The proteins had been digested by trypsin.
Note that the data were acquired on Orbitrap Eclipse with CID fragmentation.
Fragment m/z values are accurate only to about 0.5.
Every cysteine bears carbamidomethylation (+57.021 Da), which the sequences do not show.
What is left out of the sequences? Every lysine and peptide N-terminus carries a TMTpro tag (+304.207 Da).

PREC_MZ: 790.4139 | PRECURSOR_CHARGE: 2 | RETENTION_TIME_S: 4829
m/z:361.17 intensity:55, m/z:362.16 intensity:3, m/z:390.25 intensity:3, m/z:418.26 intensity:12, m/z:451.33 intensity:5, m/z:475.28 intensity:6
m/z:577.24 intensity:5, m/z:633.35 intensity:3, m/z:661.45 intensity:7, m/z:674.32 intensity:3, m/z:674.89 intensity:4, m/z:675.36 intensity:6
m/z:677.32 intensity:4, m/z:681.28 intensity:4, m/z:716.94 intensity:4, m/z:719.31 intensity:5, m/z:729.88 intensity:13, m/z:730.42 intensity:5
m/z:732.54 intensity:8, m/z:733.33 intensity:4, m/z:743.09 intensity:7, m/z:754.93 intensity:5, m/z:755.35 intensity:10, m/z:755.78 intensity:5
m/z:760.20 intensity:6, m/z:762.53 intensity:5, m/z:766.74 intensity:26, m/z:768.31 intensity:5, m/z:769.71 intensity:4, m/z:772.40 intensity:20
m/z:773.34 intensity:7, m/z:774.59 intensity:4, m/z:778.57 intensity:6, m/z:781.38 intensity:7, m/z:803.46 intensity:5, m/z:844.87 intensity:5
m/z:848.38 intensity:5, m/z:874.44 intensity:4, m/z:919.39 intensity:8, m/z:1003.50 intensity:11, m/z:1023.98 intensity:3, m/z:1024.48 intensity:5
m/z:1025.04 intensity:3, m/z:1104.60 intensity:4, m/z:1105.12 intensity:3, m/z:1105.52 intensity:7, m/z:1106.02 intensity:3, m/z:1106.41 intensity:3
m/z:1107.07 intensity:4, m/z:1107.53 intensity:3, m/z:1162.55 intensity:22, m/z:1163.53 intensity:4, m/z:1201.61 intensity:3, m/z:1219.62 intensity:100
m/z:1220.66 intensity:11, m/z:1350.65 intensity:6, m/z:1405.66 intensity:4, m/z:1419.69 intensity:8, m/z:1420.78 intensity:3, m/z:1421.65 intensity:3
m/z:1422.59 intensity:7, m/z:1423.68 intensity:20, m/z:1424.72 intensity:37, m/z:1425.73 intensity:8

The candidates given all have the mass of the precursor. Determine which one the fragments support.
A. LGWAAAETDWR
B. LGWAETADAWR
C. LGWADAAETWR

Answer: A

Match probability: 99%
Ion assignments: 361.17 [y2] | 577.24 [y4] | 848.38 [y7] | 919.39 [y8] | 1105.52 [y9] | 1162.55 [y10] | 418.26 [b1] | 475.28 [b2] | 661.45 [b3] | 732.54 [b4] | 803.46 [b5] | 874.44 [b6] | 1003.50 [b7] | 1104.60 [b8] | 1219.62 [b9] | 1405.66 [b10] | 1201.61 [b9-H2O] | 390.25 [a1] | 633.35 [a3] | 781.38 [precursor-H2O^2] | 362.16 [y2 isotope] | 1163.53 [y10 isotope] | 1220.66 [b9 isotope]